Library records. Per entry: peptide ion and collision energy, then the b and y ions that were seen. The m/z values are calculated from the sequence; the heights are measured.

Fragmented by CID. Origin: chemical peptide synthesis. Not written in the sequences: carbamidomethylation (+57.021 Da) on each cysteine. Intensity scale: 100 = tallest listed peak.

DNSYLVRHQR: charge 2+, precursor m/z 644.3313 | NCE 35
303.178=2 = y2;
404.749=1 = y6++;
440.236=7 = y3;
486.280=1 = y7++;
529.796=3 = y8++;
557.275=4 = b9++;
586.818=100 = y9++;
593.257=1 = b5;
596.338=2 = y4;
848.426=4 = b7;
985.485=2 = b8;
1113.544=5 = b9

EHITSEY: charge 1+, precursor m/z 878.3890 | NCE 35
267.109=13 = b2;
311.124=2 = y2;
380.193=56 = b3;
398.156=3 = y3;
481.241=19 = b4;
499.203=4 = y4;
568.273=15 = b5;
612.288=12 = y5;
697.315=100 = b6;
749.346=2 = y6

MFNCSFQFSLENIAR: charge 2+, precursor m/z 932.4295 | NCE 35
359.240=14 = y3;
393.159=11 = b3;
401.725=5 = y7++;
473.283=22 = y4;
539.288=8 = y9++;
553.190=8 = b4;
602.326=43 = y5;
640.222=3 = b5;
656.338=5 = y11++;
715.410=32 = y6;
736.354=5 = y12++;
787.290=14 = b6;
793.375=32 = y13++;
802.442=100 = y7;
866.909=8 = y14++;
915.349=73 = b7;
949.510=76 = y8;
1062.417=22 = b8;
1077.569=49 = y9;
1149.449=8 = b9;
1224.637=41 = y10;
1262.533=16 = b10;
1311.669=41 = y11;
1391.576=16 = b11;
1471.700=24 = y12;
1585.743=5 = y13;
1618.703=22 = b13;
1689.740=11 = b14

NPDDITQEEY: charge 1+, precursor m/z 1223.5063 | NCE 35
440.166=3 = y3;
442.157=11 = b4;
555.241=22 = b5;
568.225=4 = y4;
656.289=18 = b6;
669.273=10 = y5;
782.357=9 = y6;
784.347=31 = b7;
897.384=9 = y7;
913.390=60 = b8;
1012.411=1 = y8;
1042.432=100 = b9;
1109.463=41 = y9